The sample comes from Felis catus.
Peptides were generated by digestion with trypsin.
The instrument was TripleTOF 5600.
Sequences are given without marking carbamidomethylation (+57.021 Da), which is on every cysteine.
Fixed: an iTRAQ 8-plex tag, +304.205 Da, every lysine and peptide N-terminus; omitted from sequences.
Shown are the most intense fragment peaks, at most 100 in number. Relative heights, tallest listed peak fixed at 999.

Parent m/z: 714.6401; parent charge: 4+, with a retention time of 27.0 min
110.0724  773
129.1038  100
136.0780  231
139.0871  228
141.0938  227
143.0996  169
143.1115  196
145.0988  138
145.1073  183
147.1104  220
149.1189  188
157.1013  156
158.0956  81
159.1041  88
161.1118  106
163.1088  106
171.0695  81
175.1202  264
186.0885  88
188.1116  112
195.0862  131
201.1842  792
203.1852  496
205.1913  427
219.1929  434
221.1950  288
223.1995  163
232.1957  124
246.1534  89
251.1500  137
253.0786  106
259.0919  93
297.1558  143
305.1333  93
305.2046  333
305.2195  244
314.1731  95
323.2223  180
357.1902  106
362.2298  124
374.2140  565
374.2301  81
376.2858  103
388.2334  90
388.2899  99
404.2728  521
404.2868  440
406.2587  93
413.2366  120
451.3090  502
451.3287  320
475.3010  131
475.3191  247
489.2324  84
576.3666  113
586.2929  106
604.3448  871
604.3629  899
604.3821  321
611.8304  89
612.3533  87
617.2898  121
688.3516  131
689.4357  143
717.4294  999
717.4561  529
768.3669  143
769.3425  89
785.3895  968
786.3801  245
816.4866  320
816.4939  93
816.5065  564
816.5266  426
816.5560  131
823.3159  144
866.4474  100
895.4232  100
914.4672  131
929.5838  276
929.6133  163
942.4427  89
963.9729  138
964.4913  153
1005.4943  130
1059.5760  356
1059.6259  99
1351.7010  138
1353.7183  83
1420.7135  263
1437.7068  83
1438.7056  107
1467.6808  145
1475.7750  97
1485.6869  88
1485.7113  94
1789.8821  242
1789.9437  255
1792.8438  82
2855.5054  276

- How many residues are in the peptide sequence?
  Its length is 20 residues.

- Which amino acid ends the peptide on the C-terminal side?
  Arginine, R.

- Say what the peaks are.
  y1 +R 175.1202
y2 +A 246.1534
y3 +Q 374.2140
y4 +D 489.2324
y5 +Q 617.2898
y7 +PA 785.3895
y10 +EEK 1475.7750
y13 +GQE 1789.8821
y14^2 +H 963.9729
b1 +V 404.2868
b2 +A 475.3191
b3 +E 604.3629
b4 +L 717.4561
b5 +V 816.5065
b6 +L 929.5838
y3-NH3 357.1902
y7-NH3 768.3669
a1 376.2858
a3 576.3666
int(PAQ) 297.1558
int(AEL) 314.1731
int(AELV) 413.2366
imm H 110.0724

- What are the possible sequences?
  VAELVLHGQEEEKPAQDQAR
Probability: 99%